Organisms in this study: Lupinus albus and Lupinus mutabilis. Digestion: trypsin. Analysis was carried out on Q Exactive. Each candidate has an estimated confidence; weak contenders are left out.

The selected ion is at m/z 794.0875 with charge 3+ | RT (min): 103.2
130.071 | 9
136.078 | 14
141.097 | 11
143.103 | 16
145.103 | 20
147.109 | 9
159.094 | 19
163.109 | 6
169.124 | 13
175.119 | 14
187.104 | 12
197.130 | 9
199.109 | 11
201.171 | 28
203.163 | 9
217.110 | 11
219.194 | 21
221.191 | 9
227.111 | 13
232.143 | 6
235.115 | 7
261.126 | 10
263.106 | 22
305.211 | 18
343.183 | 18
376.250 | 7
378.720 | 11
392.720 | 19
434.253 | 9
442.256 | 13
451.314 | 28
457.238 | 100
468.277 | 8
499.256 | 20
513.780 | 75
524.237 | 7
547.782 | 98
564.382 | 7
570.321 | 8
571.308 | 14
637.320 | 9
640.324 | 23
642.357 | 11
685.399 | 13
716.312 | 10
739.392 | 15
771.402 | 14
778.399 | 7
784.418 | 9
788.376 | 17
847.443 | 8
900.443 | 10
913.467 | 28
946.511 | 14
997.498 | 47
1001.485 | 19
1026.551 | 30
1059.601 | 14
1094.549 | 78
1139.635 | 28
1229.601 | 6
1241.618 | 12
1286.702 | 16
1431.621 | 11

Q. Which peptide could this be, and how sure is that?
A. (itraq8)-HENVELLFPPEEAIPGER
Est. probability: 0.99
Alternatives: -

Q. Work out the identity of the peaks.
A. {"y1+": 175.119, "whole tag": 305.211, "b3++": 343.183, "b4++": 392.720, "b5++": 457.238, "y9++": 499.256, "b6++": 513.780, "internal-PPEEA": 524.237, "y10++": 547.782, "b7++": 570.321, "b2+": 571.308, "internal-PPEEAI": 637.320, "y6+": 642.357, "y7+": 771.402, "b4+": 784.418, "y8+": 900.443, "b5+": 913.467, "y9+": 997.498, "b6+": 1026.551, "y10+": 1094.549, "b7+": 1139.635, "y11+": 1241.618, "b8+": 1286.702}